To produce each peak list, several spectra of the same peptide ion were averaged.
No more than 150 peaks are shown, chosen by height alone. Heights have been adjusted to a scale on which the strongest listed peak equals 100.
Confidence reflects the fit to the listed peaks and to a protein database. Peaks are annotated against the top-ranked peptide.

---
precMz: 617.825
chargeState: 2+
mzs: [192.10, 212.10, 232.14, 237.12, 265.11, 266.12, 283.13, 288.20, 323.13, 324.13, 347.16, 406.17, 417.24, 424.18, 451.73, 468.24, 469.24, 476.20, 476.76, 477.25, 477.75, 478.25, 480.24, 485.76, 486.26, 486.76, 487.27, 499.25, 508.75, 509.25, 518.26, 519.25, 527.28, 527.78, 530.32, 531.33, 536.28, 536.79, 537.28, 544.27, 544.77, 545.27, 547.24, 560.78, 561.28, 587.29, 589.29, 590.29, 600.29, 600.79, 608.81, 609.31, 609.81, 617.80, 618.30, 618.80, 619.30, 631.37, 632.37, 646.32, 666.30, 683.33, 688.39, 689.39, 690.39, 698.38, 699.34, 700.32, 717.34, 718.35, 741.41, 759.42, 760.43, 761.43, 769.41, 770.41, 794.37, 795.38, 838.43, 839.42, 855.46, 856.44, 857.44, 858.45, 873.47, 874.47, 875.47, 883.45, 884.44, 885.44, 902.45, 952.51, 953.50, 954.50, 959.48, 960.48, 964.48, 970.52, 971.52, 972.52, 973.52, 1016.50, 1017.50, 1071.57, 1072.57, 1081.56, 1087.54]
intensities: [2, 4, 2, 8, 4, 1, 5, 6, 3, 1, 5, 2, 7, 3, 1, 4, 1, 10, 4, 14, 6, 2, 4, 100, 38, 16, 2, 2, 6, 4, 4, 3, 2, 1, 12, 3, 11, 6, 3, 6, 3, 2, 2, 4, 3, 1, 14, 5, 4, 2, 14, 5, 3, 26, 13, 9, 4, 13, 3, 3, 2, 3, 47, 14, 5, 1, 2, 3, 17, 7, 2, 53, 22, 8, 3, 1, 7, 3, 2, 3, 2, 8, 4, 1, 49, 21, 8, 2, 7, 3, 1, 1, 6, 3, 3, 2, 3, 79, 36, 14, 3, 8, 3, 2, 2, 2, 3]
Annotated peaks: 288.20: y2 +LR; 417.24: y3 +E; 530.32: y4 +L; 631.37: y5 +T; 688.39: y6 +G; 759.42: y7 +A; 873.47: y8 +N; 970.52: y9 +P; 485.76: y9^2+; 1071.57: y10 +T; 536.28: y10^2+; 265.11: b2 +YT; 476.20: b4 +PN; 547.24: b5 +A; 741.41: y7-18; 855.46: y8-18; 856.44: y8-17; 952.51: y9-18; 953.50: y9-17; 476.76: y9-18^2+; 477.25: y9-17^2+; 527.28: y10-18^2+; 237.12: a2; 519.25: a5; 608.81: precursor-18^2+; 212.10: internal-PN; 283.13: internal-PNA; 266.12: b2 isotope; 477.75: y9-17^2+ isotope; 478.25: y9-17^2+ 2nd isotope; 486.26: y9^2+ isotope; 486.76: y9^2+ 2nd isotope; 487.27: y9^2+ 3rd isotope; 527.78: y10-18^2+ isotope; 531.33: y4 isotope; 536.79: y10^2+ isotope; 537.28: y10^2+ 2nd isotope; 609.31: precursor-18^2+ isotope; 609.81: precursor-18^2+ 2nd isotope; 632.37: y5 isotope; 689.39: y6 isotope; 690.39: y6 2nd isotope; 760.43: y7 isotope; 761.43: y7 2nd isotope; 857.44: y8-17 isotope; 858.45: y8-17 2nd isotope; 874.47: y8 isotope; 875.47: y8 2nd isotope; 954.50: y9-17 isotope; 971.52: y9 isotope; 972.52: y9 2nd isotope; 973.52: y9 3rd isotope; 1072.57: y10 isotope
What it could be: {"YTPNAGTLELR": "99%"}
Modified residues: none; Elemental formula: C54H87N15O18; Matched intensity: 75%; Cleavages seen: 9 of 10; Stretches of unproven order: L10-R11

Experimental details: Organism: Zea mays. Fragmentation technique: CID.